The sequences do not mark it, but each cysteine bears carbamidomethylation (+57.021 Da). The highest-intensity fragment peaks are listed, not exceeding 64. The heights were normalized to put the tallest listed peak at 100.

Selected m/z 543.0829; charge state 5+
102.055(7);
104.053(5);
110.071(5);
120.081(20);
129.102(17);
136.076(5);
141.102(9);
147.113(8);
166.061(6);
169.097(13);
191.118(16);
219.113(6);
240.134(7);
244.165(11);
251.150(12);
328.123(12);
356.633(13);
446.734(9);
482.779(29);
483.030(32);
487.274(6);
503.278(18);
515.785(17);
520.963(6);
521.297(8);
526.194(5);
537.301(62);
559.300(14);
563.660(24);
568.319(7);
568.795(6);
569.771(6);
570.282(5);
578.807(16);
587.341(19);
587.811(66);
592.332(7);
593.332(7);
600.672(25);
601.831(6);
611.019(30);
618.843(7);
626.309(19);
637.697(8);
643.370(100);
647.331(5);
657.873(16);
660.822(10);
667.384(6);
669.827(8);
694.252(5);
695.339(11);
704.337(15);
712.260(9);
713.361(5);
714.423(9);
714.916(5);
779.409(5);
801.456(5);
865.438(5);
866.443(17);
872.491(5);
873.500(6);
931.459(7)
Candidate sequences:
* IHDLREQLMNSSLGSGTASLRSNPK (0.99)
Modified residues: none
Elemental formula: C112H191N37O39S
Monoisotopic mass: 2710.3821 Da
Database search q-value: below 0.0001
Organism: Homo sapiens
Order not fixed by the main ion series: I1-H2, D3-L4, R5-Q7, N10-L13, L20-N23
Explained peaks: y12 2+ (587.811), b8 2+ (503.278), y10 2+ (515.785), y1-H2O (129.102), y12-H2O 2+ (578.807), b12-NH3 2+ (704.337), y11 2+ (559.300), b2 (251.150), y2 (244.165), b11-NH3 2+ (660.822), b7 2+ (446.734), y6 (714.423), y1 (147.113), b4 2+ (240.134), imm E (102.055), b9 2+ (568.795), y9 2+ (487.274), y8 isotope (873.500), y8 (872.491), y7 (801.456), imm H (110.071), imm M (104.053)

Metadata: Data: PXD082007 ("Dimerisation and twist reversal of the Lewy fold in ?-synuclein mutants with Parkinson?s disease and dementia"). Sample source (organism): Homo sapiens. The sample: material: brain; extract: sarkosyl-insoluble fraction; clinical group: Parkinson's disease; method: label-free LC-MS/MS, Q Exactive Plus. The proteins underwent trypsin digestion. Note that fragmentation was by HCD.